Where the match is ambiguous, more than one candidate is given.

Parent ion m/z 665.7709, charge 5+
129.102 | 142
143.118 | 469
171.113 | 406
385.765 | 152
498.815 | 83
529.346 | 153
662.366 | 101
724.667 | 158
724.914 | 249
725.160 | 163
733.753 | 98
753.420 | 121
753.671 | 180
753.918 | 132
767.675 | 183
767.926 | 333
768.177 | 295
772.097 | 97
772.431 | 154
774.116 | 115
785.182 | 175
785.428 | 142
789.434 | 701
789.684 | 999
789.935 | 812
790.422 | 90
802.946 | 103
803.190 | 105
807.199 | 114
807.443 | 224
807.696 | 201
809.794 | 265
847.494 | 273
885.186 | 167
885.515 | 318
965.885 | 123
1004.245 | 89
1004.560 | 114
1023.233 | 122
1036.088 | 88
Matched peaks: {"y4": 529.346, "y6^2 +LK": 385.765, "y8^2 +PE": 498.815, "y17^2": 1036.088, "y18^3 +K": 733.753, "y19^3 +D": 772.097, "y20^3 +I": 809.794, "y21^3 +I": 847.494, "y22^3 +I": 885.186, "y25^3 +GGQ": 965.885, "y27^3 +GD": 1023.233, "b2 +VA": 171.113, "a2": 143.118, "parent-17^5": 662.366, "y19^3 iso1": 772.431, "y22^3 iso1": 885.515}
Matches:
1) VASGDGGQIIIDKAEEVLRTEFPELKIQLR (confidence 90%)
Calculated monoisotopic mass: 3323.8089 Da
Error: +2.8 ppm
Protein's organism: Akkermansia muciniphila

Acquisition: The origin of the sample is Akkermansia muciniphila ATCC BAA-835. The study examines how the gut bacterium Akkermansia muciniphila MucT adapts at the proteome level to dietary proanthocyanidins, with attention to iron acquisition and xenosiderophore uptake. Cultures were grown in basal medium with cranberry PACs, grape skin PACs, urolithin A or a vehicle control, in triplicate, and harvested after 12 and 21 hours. Protease: trypsin. MS instrument: Orbitrap Exploris 480 | fragmentation: HCD.